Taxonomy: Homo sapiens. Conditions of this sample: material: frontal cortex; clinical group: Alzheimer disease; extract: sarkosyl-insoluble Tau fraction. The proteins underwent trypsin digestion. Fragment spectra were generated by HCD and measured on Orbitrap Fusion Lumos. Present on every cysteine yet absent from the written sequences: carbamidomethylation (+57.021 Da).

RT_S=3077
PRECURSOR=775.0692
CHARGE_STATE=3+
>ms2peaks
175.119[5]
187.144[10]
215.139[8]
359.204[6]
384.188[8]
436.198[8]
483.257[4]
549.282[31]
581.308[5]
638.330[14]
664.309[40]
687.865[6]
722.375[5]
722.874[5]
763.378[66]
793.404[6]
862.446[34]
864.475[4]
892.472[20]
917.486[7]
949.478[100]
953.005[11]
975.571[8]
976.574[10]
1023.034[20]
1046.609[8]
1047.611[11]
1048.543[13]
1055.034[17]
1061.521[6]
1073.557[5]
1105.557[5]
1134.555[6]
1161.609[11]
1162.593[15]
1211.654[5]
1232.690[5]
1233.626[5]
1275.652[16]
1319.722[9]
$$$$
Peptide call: LTGM(ox)AFRVPTANVSVVDLTCR
Match confidence: 0.99
PTMs: oxidation on M4
Molecular formula: C99H167N29O31S2
Precursor error: +1.4 ppm
Share of listed intensity explained: 88%
Bond coverage: 16 of 20
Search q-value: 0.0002
Peak identities:
175.119: y1 +R
436.198: y3 +TC
549.282: y4 +L
664.309: y5 +D
763.378: y6 +V
862.446: y7 +V
949.478: y8 +S
1048.543: y9 +V
1162.593: y10 +N
1233.626: y11 +A
917.486: y16++
953.005: y17++ +A
1055.034: y19++ +GM(ox)
1105.557: y20++ +T
215.139: b2 +LT
793.404: b7
892.472: b8 +V
1161.609: b11 +PTA
581.308: b11++
1275.652: b12 +N
638.330: b12++
687.865: b13++ +V
1023.034: y19-CH4SO++
1073.557: y20-CH4SO++
1211.654: b12-CH4SO
722.375: b14-H2O++
722.874: b14-NH3++
187.144: a2
864.475: a8
384.188: int. PTAN
483.257: int. PTANV